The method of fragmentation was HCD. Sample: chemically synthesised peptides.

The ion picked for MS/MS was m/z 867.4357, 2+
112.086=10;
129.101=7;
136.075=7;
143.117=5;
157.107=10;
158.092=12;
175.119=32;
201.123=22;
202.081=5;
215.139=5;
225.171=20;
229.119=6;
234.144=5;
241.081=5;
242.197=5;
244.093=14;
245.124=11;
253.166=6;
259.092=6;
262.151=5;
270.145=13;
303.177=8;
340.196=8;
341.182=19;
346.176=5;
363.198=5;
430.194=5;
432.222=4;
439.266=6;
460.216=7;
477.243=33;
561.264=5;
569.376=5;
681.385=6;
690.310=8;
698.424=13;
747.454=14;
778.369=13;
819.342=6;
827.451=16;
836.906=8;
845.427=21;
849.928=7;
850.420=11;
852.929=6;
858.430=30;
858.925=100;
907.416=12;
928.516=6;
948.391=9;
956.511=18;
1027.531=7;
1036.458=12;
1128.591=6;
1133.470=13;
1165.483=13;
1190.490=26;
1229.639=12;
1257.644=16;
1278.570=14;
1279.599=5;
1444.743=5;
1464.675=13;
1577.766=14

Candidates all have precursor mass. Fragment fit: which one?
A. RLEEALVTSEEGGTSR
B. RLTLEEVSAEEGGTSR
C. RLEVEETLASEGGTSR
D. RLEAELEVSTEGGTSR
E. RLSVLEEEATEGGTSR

Option E, RLSVLEEEATEGGTSR. Totals of matched b and y ions: 8 for A, 10 for B, 8 for C, 9 for D and 18 for E.

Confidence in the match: 99%
Matched peaks: 858.925 -> precursor-NH3^2, 477.243 -> y5, 175.119 -> y1, 858.430 -> precursor-H2O^2, 201.123 -> internal-LS, 956.511 -> b8, 1257.644 -> b11, 827.451 -> b7, 244.093 -> internal-EGG, 1577.766 -> y15, 1278.570 -> y12, 698.424 -> b6, 1165.483 -> y11, 1464.675 -> y14, 778.369 -> y8, 1036.458 -> y10, 907.416 -> y9, 1229.639 -> a11, 158.092 -> y1-NH3, 245.124 -> y2-NH3, 157.107 -> y1-H2O, 112.086 -> imm(R-NH3), 690.310 -> y7-NH3, 340.196 -> b3-NH3, 460.216 -> y5-NH3, 1027.531 -> b9, 259.092 -> internal-EE, 681.385 -> b6-NH3, 253.166 -> b2-NH3, 928.516 -> a8, 1128.591 -> b10, 439.266 -> b4-NH3, 241.081 -> internal-EE-H2O, 242.197 -> a2, 569.376 -> b5, 363.198 -> y3, 346.176 -> y3-NH3, 262.151 -> y2